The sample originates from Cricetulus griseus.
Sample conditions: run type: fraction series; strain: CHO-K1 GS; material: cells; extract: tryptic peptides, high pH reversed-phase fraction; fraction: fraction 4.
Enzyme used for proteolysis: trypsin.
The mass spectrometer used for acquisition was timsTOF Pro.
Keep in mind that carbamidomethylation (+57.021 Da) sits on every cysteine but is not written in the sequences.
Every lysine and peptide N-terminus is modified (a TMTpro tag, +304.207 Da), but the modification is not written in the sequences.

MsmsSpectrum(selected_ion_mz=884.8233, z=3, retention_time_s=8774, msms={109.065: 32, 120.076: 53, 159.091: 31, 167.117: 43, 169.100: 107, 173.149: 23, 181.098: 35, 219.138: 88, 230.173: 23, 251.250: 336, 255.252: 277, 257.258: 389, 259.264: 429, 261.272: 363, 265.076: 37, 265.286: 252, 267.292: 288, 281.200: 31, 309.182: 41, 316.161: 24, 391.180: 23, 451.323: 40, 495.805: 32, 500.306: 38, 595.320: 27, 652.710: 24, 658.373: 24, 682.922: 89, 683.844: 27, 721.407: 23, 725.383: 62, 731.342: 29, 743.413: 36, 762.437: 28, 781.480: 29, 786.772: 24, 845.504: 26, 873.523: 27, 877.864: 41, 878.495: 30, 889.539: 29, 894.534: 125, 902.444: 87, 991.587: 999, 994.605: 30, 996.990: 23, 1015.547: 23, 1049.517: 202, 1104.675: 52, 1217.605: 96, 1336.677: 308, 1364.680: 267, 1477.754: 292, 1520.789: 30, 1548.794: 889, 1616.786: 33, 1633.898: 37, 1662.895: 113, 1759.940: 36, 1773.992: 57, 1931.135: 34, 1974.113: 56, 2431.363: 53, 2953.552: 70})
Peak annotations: y1 (451.323), b4-NH3 (725.383), y5 (894.534), b5 (902.444), y6 (991.587), b6 (1049.517), y7 (1104.675), b8 (1217.605), a9 (1336.677), b9 (1364.680), b10 (1477.754), b11 (1548.794)
Proposed peptide: VNSHCFPAFLAIPPAQFK
Assignment confidence: 0.99
Elemental formula: C113[13C]14H192N26[15N]4O29S | Precursor mass error: -2.4 ppm | Matched intensity: 45% | Neutral mass: 2651.448 Da | Order taken from the database: V1-C5, P7-A8, P14-F17